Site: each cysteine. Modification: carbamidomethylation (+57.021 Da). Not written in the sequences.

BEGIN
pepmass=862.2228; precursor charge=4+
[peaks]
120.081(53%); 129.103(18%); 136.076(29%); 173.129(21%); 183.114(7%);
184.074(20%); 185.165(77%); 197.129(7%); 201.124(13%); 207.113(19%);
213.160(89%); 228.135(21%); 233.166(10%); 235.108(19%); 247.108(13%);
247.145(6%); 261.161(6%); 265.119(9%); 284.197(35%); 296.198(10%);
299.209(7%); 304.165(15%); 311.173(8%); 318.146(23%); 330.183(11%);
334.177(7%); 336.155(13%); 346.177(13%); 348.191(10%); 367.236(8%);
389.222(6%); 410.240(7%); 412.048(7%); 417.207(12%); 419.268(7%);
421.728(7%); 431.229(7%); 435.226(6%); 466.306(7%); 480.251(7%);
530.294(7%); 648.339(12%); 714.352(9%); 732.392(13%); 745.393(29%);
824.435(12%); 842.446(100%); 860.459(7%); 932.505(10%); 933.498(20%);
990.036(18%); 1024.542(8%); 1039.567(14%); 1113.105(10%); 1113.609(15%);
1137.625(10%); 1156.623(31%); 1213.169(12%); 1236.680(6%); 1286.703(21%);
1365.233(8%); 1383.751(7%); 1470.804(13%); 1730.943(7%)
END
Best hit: VLAYTVAGVFLSFVIFATMRAFAKPPPATMTK
Posterior probability: 0.90
Mods: none | Calculated mass: 3444.8706 Da | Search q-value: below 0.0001 | Residues whose order the peaks leave open: V1-L2, Y4-V9, F16-A17, T18-K24, P27-A28, T29-K32
Annotated peaks: 842.446 (y8), 213.160 (b2), 185.165 (a2), 120.081 (F immonium), 284.197 (b3), 1156.623 (y21 2+), 745.393 (y7), 136.076 (Y immonium), 318.146 (internal-AYT-H2O), 228.135 (internal-VAG), 173.129 (internal-TV-CO), 1286.703 (y23 2+), 933.498 (y17 2+), 235.108 (internal-AY), 207.113 (internal-AY-CO), 990.036 (y18 2+), 129.103 (y1-H2O), 1113.609 (y20 2+ isotope), 304.165 (internal-GVF), 1039.567 (y19 2+), 201.124 (internal-TV), 247.108 (internal-YT-H2O), 336.155 (internal-AYT), 824.435 (y15 2+), 648.339 (y6), 1213.169 (y22 2+), 348.191 (internal-LAY), 233.166 (internal-FL-CO), 1113.105 (y20 2+), 265.119 (internal-YT), 1024.542 (y10-NH3), 334.177 (internal-SFV), 530.294 (b5-H2O), 480.251 (y4), 421.728 (y8 2+), 183.114 (internal-TV-H2O), 435.226 (internal-AYTV), 261.161 (internal-FL), 247.145 (internal-VF)

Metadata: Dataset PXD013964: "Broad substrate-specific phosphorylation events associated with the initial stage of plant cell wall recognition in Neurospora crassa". The sample was taken from Neurospora crassa. Proteins were cut into peptides with trypsin. Recorded on Q Exactive.